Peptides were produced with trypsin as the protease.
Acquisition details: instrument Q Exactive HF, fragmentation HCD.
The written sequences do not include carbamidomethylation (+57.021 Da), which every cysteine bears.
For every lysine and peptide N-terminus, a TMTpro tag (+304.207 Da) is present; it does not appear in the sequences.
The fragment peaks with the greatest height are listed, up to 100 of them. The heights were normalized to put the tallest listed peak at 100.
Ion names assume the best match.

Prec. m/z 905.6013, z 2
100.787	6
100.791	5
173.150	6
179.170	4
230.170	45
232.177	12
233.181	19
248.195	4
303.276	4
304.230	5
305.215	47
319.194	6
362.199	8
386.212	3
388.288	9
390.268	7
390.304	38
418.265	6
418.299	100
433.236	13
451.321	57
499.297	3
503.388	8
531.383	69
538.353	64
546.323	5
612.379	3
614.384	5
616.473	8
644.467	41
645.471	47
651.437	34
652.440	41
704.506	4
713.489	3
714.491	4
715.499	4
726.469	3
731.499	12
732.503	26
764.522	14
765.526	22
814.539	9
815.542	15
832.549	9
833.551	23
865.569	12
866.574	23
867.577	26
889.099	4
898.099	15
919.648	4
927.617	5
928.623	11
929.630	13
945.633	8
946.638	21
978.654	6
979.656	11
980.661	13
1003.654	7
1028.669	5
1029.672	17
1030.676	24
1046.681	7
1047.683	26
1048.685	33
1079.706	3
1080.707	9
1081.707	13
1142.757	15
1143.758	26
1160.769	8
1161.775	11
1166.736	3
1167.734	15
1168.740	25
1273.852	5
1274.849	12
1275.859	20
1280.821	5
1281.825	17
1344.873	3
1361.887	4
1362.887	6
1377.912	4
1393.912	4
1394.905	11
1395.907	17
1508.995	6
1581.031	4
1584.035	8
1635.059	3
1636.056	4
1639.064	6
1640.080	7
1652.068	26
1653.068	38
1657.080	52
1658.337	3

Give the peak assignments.
* 418.30 = b1
* 531.38 = b2
* 538.35 = y2
* 451.32 = y1
* 305.22 = cleaved tag
* 644.47 = b3
* 390.30 = a1
* 651.44 = y3
* 764.52 = y4
* 865.57 = y5
* 731.50 = b4
* 814.54 = b5-H2O
* 832.55 = b5
* 503.39 = a2
* 945.63 = b6
* 616.47 = a3
* 1046.68 = b7
* 978.65 = y6
* 1028.67 = b7-H2O
* 927.62 = b6-H2O
* 713.49 = b4-H2O
* 1079.71 = y7
* 1166.74 = y8

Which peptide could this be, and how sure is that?
LLLSTLTLLSK
Estimated probability: 99%
Competing matches: -

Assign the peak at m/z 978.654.
m/z 978.654 is y6: the last 6 residues (LTLLSK), charge 1+.

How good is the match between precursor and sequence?
Calculated m/z 905.5991 implies an error of +2.4 ppm.

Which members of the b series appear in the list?
b1, b2, b3, b4, b5, b6 and b7.

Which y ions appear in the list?
y1, y2, y3, y4, y5, y6, y7 and y8.